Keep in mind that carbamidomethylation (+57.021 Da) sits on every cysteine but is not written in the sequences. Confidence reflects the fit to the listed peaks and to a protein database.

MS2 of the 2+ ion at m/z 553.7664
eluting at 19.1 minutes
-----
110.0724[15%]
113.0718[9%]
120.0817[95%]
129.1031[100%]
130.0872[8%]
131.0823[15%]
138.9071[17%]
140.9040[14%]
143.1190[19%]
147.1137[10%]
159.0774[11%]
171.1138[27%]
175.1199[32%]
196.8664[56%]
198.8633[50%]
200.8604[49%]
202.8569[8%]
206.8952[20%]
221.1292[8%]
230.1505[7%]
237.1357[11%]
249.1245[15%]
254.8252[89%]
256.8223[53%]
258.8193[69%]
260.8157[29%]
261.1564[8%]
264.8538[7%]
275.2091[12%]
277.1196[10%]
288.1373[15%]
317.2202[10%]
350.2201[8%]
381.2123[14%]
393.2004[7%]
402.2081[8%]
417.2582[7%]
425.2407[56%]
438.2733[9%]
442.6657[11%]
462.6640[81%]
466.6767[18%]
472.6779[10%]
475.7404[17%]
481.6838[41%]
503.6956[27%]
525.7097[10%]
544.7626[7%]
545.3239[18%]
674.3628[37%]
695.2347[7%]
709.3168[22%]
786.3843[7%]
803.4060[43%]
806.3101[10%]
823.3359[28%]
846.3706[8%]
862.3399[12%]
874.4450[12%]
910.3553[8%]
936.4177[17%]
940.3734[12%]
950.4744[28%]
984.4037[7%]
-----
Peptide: VAIGGSSDHNK and a sodium ion in place of a proton (+21.982 Da), position not fixed by the fragments
Estimated confidence: 0.40
Lower-ranked matches: something else (confidence 0.60)
Precursor neutral mass: 1105.518 Da
Assignments: 110.07 is imm H | 129.10 is y1-18 | 130.09 is y1-17 | 143.12 is a2 | 147.11 is y1 | 171.11 is b2 | 261.16 is y2 | 544.76 is precursor-18^2 | 709.32 is b8 | 806.31 is y8-17 | 823.34 is y8 | 846.37 is b9 | 936.42 is y9

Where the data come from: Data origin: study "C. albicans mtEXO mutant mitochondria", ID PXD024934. Biological source: Candida albicans. Conditions of this sample: material: isolated mitochondria; extract: FASP trypsin digest. Proteolytic enzyme: trypsin. Instrument = LTQ Orbitrap Elite; fragmentation = HCD.